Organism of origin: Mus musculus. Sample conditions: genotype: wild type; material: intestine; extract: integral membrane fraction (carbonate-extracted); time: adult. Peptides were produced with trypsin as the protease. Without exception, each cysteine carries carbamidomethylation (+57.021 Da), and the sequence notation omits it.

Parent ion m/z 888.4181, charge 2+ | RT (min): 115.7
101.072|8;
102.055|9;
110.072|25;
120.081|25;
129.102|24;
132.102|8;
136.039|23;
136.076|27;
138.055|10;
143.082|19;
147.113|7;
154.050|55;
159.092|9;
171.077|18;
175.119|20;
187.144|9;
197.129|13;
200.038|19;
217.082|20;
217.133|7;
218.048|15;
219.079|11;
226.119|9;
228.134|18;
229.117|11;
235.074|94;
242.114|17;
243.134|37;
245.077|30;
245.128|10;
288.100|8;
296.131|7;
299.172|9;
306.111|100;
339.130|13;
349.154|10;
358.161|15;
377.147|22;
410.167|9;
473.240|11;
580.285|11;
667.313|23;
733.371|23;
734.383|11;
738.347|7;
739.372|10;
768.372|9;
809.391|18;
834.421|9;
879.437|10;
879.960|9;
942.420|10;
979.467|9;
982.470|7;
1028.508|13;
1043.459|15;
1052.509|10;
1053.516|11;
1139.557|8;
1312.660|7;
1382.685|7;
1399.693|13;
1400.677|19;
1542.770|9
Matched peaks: imm. E at 102.06; imm. H at 110.07; imm. F at 120.08; y1 at 132.10; internal-AA at 143.08; b2-CH4SO at 171.08; internal-DE-CO at 217.08; internal-PF-CO at 217.13; internal-M(+15.99)A at 219.08; internal-NL at 228.13; internal-LD at 229.12; b2 at 235.07; b3-CH4SO at 242.11; y2-H2O at 243.13; internal-DE at 245.08; internal-PF at 245.13; b3-H2O at 288.10; b3 at 306.11; a4 at 349.15; y3-H2O at 358.16; b4 at 377.15; internal-PFLD at 473.24; y6 at 733.37; y7 at 834.42; b10 at 942.42; y9 at 1028.51; b11 at 1043.46; y12 at 1312.66; y13-NH3 at 1382.69; y13 at 1399.69; b14 at 1400.68
Possible identities:
1) SM(+15.99)AASGNLGHTPFLDEL, probability 99%
Mods: oxidation on M2; Calculated mass: 1774.8196 Da; Error: +1.2 ppm; Bonds covered: 9 of 16; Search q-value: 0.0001; Observed mass: 1774.822 Da